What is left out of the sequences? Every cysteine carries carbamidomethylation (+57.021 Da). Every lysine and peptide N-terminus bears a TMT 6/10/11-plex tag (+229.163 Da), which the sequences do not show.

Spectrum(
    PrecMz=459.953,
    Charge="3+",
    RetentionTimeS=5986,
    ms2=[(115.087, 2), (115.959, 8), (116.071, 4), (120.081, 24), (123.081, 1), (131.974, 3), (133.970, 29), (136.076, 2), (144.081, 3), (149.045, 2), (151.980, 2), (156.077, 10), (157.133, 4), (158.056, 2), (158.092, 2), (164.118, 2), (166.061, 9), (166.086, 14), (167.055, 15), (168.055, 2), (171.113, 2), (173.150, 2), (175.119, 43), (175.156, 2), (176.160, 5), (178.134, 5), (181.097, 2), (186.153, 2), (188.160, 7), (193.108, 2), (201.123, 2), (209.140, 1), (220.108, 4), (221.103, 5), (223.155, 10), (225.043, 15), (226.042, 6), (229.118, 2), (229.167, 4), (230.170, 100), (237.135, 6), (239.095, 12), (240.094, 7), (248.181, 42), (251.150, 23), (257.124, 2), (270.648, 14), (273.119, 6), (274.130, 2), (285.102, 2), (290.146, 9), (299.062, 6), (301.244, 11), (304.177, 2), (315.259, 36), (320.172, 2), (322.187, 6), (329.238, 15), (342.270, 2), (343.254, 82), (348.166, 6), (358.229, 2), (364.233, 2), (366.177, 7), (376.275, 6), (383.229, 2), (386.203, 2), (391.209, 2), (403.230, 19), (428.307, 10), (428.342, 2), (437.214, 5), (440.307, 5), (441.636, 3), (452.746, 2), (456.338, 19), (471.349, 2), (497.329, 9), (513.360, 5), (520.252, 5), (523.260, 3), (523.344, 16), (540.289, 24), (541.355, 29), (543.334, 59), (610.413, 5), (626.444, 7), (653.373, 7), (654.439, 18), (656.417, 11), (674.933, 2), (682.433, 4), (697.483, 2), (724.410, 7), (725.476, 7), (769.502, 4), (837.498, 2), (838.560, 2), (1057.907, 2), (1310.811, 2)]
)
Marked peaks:
175.12: y1+
290.15: y2+
403.23: y3+
540.29: y4+
270.65: y4++
653.37: y5+
724.41: y6+
837.50: y7+
343.25: b1+
440.31: b2+
541.36: b3+
654.44: b4+
725.48: b5+
838.56: b6+
158.09: y1-NH3+
273.12: y2-NH3+
386.20: y3-NH3+
523.26: y4-NH3+
523.34: b3-H2O+
315.26: a1+
513.36: a3+
626.44: a4+
697.48: a5+
322.19: internal AIH
364.23: internal IHL
366.18: internal HLD
383.23: internal PTLA
230.17: whole tag
Call: IPTLAIHLDR
Estimated confidence: 0.99
Mods: only the fixed ones
Formula: C60[13C]4H109N16[15N]O16
Intensity explained: 48%
Cleavages seen: 9 of 9
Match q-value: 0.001
Measured neutral mass: 1376.837 Da

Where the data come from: The protein sample was treated with trypsin for digestion. How were the spectra acquired? On Q Exactive, using HCD.